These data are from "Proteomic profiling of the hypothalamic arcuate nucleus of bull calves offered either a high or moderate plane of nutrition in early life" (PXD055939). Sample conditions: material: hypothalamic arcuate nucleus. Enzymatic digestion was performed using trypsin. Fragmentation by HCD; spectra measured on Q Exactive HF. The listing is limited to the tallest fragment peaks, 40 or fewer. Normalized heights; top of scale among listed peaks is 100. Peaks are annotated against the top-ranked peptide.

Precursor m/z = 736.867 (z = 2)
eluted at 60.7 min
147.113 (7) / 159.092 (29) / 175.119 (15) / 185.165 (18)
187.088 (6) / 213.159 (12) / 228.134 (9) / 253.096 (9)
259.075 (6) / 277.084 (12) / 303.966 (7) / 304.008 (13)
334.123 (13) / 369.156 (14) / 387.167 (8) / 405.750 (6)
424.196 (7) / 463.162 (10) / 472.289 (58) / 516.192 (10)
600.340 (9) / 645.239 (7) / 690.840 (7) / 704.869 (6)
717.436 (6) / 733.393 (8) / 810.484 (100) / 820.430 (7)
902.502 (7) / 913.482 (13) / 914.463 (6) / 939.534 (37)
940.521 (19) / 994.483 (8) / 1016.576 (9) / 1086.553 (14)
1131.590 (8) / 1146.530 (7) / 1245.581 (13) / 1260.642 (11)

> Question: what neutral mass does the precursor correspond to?
It is 1471.719 Da, since (m/z − 1.00728) × 2 gives that value.

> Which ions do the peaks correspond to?
159.092 -> immonium W; 175.119 -> y1; 259.075 -> int(M(+15.99)E-H2O); 277.084 -> int(M(+15.99)E); 334.123 -> int(WM(+15.99)); 369.156 -> b3-H2O; 387.167 -> b3; 405.750 -> y7²⁺; 463.162 -> int(WM(+15.99)E); 472.289 -> y4; 516.192 -> b4-H2O; 600.340 -> y5; 645.239 -> b5-H2O; 704.869 -> prec-CH4SO²⁺; 810.484 -> y7; 939.534 -> y8; 1086.553 -> y9

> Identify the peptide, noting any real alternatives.
EAWM(+15.99)EPLQPTVR
ID confidence: 99%

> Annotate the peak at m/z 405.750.
m/z 405.750, ion y7²⁺, the last 7 residues (PLQPTVR), charge 2+.